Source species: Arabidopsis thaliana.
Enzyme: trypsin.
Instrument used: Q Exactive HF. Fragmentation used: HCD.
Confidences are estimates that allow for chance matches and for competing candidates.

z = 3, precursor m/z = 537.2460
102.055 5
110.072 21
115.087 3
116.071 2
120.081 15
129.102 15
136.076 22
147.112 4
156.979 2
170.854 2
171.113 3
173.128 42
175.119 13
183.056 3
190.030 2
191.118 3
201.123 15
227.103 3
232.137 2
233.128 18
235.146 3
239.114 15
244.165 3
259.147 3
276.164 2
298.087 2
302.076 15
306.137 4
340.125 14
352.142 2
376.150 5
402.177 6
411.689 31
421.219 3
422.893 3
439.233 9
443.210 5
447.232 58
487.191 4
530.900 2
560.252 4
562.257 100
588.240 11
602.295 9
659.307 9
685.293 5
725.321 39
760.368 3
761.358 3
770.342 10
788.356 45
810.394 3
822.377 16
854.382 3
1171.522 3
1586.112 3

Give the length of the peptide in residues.
14 residues in total.

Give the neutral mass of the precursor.
First m/z − 1.00728, then × 3: 1608.716 Da.

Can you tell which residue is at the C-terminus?
Arginine [R].

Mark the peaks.
immonium E (102.055); immonium H (110.072); immonium Y (136.076); a2 (173.128); y1 (175.119); b2 (201.123); internal-EP (227.103); internal-TH (239.114); y2 (276.164); internal-PYD (376.150); internal-THY (402.177); y7²⁺ (411.689); b4-H2O (421.219); b4 (439.233); b8²⁺ (443.210); y4 (447.232); internal-HYGE (487.191); y5 (562.257); b5 (602.295); b6 (659.307); y6 (725.321); b7-H2O (770.342); b7 (788.356); y7 (822.377); y10 (1171.522)

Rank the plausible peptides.
SLTHYGEPYDGNTR, 99%

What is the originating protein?
Anthranilate phosphoribosyltransferase (At1g70570, F4I5H7), residues 300 to 313 (other genes whose proteins hold it: 2).

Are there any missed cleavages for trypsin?
No, none.

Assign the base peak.
mz=562.257; ion=y5; description=the last 5 residues (DGNTR), charge 1+